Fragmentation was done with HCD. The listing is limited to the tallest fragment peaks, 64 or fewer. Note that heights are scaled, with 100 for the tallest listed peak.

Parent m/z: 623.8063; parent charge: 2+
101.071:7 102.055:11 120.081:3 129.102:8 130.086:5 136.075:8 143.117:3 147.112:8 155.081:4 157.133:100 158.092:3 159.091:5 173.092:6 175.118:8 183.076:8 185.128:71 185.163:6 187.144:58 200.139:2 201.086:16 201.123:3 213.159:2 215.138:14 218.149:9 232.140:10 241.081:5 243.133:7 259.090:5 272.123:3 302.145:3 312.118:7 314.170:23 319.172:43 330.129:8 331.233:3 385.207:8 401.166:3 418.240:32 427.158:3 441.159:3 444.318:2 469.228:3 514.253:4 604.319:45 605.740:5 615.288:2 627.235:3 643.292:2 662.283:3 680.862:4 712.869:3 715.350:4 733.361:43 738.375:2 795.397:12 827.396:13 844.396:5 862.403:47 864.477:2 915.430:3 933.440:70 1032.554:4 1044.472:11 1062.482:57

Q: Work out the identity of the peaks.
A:
  175.12 y1
  232.14 y2
  319.17 y3
  418.24 y4
  604.32 y5
  733.36 y6
  862.40 y7
  933.44 y8
  1062.48 y9
  185.13 b2
  314.17 b3
  385.21 b4
  514.25 b5
  643.29 b6
  158.09 y1-NH3
  302.15 y3-NH3
  715.35 y6-H2O
  844.40 y7-H2O
  915.43 y8-H2O
  1044.47 y9-H2O
  157.13 a2
  615.29 p-NH3++
  173.09 internal EA-CO
  183.08 internal EA-H2O
  201.09 internal EA
  215.14 internal LE-CO
  241.08 internal EE-H2O
  243.13 internal LE
  259.09 internal EE
  312.12 internal EAE-H2O
  330.13 internal EAE
  102.06 E immonium
  159.09 W immonium

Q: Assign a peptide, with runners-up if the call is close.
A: ALEAEEWVSGR (prob. 99%)

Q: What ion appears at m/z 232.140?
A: The annotation at m/z 232.140 is y2, which stands for the last 2 residues (GR), charge 1+.

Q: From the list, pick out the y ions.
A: y1, y2, y3, y4, y5, y6, y7, y8 and y9.

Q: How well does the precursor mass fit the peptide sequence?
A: The m/z should be 623.8068 in theory, so the error is -0.7 ppm.